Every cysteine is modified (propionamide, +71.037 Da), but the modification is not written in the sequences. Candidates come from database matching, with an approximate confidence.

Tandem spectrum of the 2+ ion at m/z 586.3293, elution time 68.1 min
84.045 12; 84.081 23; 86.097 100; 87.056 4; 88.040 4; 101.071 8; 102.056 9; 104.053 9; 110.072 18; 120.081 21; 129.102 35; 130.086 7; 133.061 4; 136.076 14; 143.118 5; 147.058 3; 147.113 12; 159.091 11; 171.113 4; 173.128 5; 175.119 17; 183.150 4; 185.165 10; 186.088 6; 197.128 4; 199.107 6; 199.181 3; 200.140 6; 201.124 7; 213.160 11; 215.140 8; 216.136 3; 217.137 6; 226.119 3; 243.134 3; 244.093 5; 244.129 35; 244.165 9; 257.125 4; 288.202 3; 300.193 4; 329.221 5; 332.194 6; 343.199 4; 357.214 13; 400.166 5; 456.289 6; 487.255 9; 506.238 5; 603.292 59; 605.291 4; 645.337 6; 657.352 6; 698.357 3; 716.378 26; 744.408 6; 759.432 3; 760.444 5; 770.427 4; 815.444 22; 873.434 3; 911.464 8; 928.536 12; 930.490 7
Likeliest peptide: SGVIVLPCGAGK (99%)
PTMs: only the fixed ones | Molecular formula: C51H90N14O15S | Monoisotopic mass: 1170.6431 Da | Bond coverage: 7 of 11 | Protein match: General transcription and DNA repair factor IIH helicase/translocase subunit XPB (ERCC3, P19447) | Protein's organism: Homo sapiens | Observed mass: 1170.644 Da | Stretches of unproven order: S1-V3, G9-G11
Fragment ions: 84.08 -> immonium K-17, 86.10 -> immonium L/I, 129.10 -> y1-18, 130.09 -> y1-17, 147.11 -> y1, 185.17 -> internal-VI-28, 186.09 -> internal-GAG, 213.16 -> internal-VI, 216.14 -> a3, 226.12 -> b3-18, 244.13 -> b3, 329.22 -> a4, 332.19 -> y4, 357.21 -> b4, 400.17 -> internal-PCGA, 506.24 -> y5, 603.29 -> y6, 716.38 -> y7, 815.44 -> y8, 928.54 -> y9

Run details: The material is from Homo sapiens. Recorded for this sample: material: anti-Flag immunoprecipitate from whole-cell lysate; extract: Flag affinity pull-down, SDS-PAGE gel bands. Proteins were cut into peptides with trypsin. MS2 spectra: HCD, acquired on Q Exactive HF.